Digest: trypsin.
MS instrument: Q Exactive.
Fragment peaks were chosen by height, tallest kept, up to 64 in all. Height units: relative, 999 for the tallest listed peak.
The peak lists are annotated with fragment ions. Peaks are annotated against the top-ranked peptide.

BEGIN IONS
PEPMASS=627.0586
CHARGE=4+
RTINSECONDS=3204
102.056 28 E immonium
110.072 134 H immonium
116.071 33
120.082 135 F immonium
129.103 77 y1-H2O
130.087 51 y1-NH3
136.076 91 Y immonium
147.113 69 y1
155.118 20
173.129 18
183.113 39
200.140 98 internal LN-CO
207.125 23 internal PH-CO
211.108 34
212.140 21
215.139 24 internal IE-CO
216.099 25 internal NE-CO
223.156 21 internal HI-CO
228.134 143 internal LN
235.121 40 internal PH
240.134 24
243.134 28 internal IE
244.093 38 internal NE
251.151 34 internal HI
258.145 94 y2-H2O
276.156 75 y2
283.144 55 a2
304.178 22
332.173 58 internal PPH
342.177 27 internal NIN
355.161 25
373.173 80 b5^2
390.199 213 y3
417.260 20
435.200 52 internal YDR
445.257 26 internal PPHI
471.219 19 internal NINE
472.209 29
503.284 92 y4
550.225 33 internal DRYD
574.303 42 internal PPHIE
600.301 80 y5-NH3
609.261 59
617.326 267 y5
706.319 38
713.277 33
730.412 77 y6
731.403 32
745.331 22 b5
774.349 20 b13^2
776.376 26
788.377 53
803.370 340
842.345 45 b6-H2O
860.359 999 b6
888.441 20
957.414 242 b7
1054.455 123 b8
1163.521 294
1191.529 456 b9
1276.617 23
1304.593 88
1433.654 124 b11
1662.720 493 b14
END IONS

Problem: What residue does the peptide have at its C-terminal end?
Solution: Lysine [K].

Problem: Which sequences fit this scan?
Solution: FYDRYDPPHIEGGDILNINEK (prob. 99%)

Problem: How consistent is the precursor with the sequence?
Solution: +3.2 ppm, based on a calculated m/z of 627.0566.

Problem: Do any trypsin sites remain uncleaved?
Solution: Yes: after R4 (1 in all).

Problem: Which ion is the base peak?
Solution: What appears at m/z 860.359 is b6, namely the first 6 residues (FYDRYD), charge 1+.